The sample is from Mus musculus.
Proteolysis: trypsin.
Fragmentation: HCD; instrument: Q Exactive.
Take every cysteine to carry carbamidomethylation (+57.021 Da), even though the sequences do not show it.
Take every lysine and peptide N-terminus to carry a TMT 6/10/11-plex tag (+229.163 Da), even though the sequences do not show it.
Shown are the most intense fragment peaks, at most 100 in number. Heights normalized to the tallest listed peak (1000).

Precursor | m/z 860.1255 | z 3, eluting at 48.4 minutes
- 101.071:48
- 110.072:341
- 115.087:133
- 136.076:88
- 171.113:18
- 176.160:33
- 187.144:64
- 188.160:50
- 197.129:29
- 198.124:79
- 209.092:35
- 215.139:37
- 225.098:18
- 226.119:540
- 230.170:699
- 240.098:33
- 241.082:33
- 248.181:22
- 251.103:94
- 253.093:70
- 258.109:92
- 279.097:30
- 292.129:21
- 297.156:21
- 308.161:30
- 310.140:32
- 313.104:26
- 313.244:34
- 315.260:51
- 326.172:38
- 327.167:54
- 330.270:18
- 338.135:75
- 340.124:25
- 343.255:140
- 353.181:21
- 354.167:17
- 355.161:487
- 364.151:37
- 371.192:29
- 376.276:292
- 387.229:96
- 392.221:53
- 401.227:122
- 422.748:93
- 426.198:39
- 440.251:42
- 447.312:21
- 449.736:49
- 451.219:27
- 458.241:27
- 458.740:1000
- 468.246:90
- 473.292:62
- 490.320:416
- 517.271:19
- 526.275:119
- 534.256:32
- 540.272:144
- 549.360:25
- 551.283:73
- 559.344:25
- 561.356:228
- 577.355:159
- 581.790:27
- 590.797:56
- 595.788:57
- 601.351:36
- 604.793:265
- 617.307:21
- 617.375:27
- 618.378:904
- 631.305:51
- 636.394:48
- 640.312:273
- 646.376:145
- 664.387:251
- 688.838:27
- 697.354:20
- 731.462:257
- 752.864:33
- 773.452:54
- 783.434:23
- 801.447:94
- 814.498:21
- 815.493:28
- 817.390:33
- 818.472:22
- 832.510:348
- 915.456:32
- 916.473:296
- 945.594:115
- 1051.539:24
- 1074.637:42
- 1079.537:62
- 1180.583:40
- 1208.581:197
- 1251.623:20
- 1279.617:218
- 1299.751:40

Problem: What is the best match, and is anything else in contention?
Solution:
1) LFSSHDYEAPQEITLGANK, almost certain

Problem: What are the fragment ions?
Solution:
b6 2+	458.74
y4	618.38
whole tag	230.17
PQ internal	226.12
PQE internal	355.16
b2	490.32
y6	832.51
imm. H	110.07
b6	916.47
y1	376.28
b9 2+	640.31
b8 2+	604.79
y5	731.46
b4	664.39
y3	561.36
b9	1279.62
b8	1208.58
b3	577.36
b4-H2O	646.38
b7 2+	540.27
b1	343.26
b5 2+	401.23
y7	945.59
DY-CO internal	251.10
b5	801.45
QE internal	258.11
PQEI internal	468.25
imm. Y	136.08
PQ-CO internal	198.12
HD internal	253.09
IT-CO internal	187.14
b7	1079.54
b8-H2O 2+	595.79
a5	773.45
b5-H2O 2+	392.22
a1	315.26
b9-H2O 2+	631.31
b6-H2O 2+	449.74
imm. Q	101.07
a4	636.39
y8	1074.64
a8	1180.58
y10	1299.75
EAPQ internal	426.20
IT internal	215.14
YEA internal	364.15
y4-NH3	601.35
QE-H2O internal	240.10
b11 2+	752.86
b12 2+	817.39
b14-H2O 2+	915.46
DY internal	279.10
IT-H2O internal	197.13
QEI internal	371.19
b10 2+	688.84
SHD internal	340.12
b3-H2O	559.34
a3	549.36
a7	1051.54
b5-H2O	783.43
y6-H2O	814.50
QEI-H2O internal	353.18
APQ internal	297.16
a9	1251.62
SH internal	225.10
LG internal	171.11

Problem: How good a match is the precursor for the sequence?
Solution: That is an error of +2.6 ppm, since the calculated m/z is 860.1233.

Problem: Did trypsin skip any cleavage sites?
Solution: The peptide contains none.